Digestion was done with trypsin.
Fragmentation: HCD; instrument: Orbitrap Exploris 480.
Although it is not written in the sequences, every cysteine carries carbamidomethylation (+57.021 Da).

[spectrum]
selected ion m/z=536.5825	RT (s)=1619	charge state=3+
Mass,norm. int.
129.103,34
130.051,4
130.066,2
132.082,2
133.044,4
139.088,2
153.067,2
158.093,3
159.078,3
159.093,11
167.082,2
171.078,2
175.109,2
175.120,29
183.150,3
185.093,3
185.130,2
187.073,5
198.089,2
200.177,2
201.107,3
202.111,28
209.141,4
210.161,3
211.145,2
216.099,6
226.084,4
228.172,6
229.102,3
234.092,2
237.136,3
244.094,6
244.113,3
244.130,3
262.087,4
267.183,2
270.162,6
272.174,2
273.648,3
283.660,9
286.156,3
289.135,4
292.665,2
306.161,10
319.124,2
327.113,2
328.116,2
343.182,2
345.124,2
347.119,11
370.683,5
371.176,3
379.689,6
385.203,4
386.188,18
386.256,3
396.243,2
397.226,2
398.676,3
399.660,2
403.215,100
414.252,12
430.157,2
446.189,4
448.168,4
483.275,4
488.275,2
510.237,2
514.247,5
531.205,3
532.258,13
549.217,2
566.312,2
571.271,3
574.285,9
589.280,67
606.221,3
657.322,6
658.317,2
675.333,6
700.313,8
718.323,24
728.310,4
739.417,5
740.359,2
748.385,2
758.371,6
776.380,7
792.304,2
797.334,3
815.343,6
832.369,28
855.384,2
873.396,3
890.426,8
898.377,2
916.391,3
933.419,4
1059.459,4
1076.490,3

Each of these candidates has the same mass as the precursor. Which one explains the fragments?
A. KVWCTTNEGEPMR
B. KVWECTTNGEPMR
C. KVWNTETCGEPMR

Answer: A, KVWCTTNEGEPMR.

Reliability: near certain
Peak assignments: C(cam) immonium 133.044, y1-NH3 158.093, int. EG-CO 159.078, W immonium 159.093, y1 175.120, int. EG 187.073, int. TN-H2O 198.089, a2 200.177, int. PM-CO 201.107, y3^2 202.111, b2-H2O 210.161, b2-NH3 211.145, int. TN 216.099, int. NE-H2O 226.084, b2 228.172, int. PM 229.102, int. CT-CO 234.092, int. NE 244.094, int. CT 262.087, int. VW 286.156, y2-NH3 289.135, y2 306.161, int. WC-CO 319.124, int. WC 347.119, b6-H2O^2 379.689, y3-H2O 385.203, y3-NH3 386.188, a3 386.256, b3-H2O 396.243, b3-NH3 397.226, y3 403.215, b3 414.252, int. NEGE 430.157, int. VWC 446.189, int. WCT 448.168, b8^2 510.237, y4-H2O 514.247, y4 532.258, int. WCTT 549.217, y5-H2O 571.271, b4 574.285, y5 589.280, b5-H2O 657.322, b5 675.333, y6-H2O 700.313, y6 718.323, a6 748.385, b6-H2O 758.371, b6 776.380, y7-NH3 815.343, y7 832.369, b7-NH3 873.396, b7 890.426, y8-NH3 916.391, y8 933.419, b9-NH3 1059.459, b9 1076.490